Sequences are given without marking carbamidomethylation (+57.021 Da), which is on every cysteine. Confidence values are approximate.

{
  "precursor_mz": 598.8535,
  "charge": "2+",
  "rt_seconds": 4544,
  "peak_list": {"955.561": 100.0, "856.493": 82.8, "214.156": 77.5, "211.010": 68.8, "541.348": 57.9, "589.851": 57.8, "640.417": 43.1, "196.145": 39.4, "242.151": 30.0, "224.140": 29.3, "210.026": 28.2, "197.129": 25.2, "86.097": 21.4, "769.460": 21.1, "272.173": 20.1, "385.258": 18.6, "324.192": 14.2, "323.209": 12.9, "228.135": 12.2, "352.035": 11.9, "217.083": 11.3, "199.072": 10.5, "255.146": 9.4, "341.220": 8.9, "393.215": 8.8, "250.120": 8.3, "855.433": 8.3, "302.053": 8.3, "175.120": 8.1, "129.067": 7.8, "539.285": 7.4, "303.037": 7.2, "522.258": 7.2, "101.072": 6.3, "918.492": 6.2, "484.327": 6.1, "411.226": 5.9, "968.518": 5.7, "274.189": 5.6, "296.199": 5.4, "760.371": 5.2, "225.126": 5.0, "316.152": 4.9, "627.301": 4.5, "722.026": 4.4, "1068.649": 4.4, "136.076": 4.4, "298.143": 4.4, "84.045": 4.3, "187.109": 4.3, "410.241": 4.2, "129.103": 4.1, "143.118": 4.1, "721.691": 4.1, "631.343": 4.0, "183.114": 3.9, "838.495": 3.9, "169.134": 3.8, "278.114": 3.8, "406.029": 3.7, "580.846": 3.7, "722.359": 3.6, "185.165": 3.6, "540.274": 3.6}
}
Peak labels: 84.05 imm(E-H2O); 86.10 imm(L/I); 101.07 a1; 175.12 y1; 187.11 internal VS; 199.07 internal SE-H2O; 214.16 a2; 217.08 internal SE; 224.14 b2-H2O; 225.13 b2-NH3; 242.15 b2; 255.15 y2-NH3; 272.17 y2; 298.14 internal VSE-H2O; 316.15 internal VSE; 323.21 b3-H2O; 324.19 b3-NH3; 341.22 b3; 385.26 y3; 410.24 b4-H2O; 411.23 b4-NH3; 484.33 y4; 539.29 b5-H2O; 540.27 b5-NH3; 541.35 y5; 589.85 prec-H2O 2+; 640.42 y6; 769.46 y7; 856.49 y8; 955.56 y9; 1068.65 y10
Best candidate: QIVSEVGVLPR (secure, 99%)
PTMs: none | Theoretical neutral mass: 1195.6925 Da | Explained intensity: 68% | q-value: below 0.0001

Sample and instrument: The enzyme used for digestion was trypsin. What were the spectra measured on? Q Exactive.